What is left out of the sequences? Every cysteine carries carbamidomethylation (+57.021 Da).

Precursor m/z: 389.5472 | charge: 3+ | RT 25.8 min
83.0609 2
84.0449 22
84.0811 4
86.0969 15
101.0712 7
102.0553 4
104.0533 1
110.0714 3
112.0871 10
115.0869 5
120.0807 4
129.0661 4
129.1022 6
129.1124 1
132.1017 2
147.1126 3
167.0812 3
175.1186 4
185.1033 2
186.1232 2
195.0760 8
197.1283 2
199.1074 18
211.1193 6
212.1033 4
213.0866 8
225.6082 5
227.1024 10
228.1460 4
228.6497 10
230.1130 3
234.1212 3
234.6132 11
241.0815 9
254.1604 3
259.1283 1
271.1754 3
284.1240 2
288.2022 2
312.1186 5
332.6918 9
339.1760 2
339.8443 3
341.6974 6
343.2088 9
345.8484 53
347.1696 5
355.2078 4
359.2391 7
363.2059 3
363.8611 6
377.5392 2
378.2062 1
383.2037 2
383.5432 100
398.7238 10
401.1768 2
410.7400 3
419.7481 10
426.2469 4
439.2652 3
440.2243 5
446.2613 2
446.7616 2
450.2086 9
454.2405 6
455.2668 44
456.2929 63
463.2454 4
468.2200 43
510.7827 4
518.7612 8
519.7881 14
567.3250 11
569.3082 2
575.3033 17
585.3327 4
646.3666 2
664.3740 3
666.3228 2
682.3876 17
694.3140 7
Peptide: QEARPEPARL [99%]
Elemental formula: C49H83N17O16
Calculated monoisotopic mass: 1165.6204 Da
Precursor mass error: -0.5 ppm
Bonds covered: 9 of 9
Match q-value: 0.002
Protein: Double-stranded RNA-specific adenosine deaminase (ADAR, P55265)
Species: Homo sapiens
Residues whose order the peaks leave open: none
Annotated peaks:
- p-H2O(3+), 383.5432
- y4, 456.2929
- y8(2+), 455.2668
- b4-NH3, 468.2200
- immonium E-H2O, 84.0449
- int(PE-CO), 199.1074
- y6, 682.3876
- immonium L/I, 86.0969
- y9(2+), 519.7881
- b4-NH3(2+), 234.6132
- y5-H2O, 567.3250
- y7(2+), 419.7481
- immonium R-NH3, 112.0871
- int(PE), 227.1024
- y4(2+), 228.6497
- b2-NH3, 241.0815
- y6-H2O(2+), 332.6918
- y3, 359.2391
- b6-NH3, 694.3140
- a1, 101.0712
- y6(2+), 341.6974
- int(EARP), 454.2405
- b3-NH3, 312.1186
- b6-H2O(2+), 347.1696
- immonium E, 102.0553
- y5, 585.3327
- int(AR), 228.1460
- y9-H2O(2+), 510.7827
- b4-H2O(2+), 234.1212
- y7-H2O(2+), 410.7400
- int(RP), 254.1604
- y6-H2O, 664.3740
- y4-NH3, 439.2652
- y2-NH3, 271.1754
- a2, 230.1130
- y8-H2O(2+)+i, 446.7616
- y8-H2O(2+), 446.2613
- int(RPE), 383.2037
- y2, 288.2022
- y1, 132.1017
- immonium R, 129.1124

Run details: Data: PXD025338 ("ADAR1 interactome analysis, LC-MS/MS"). The specimen is from Homo sapiens. Peptides were generated by digestion with trypsin. The instrument in this experiment was Q Exactive; ions were fragmented by HCD.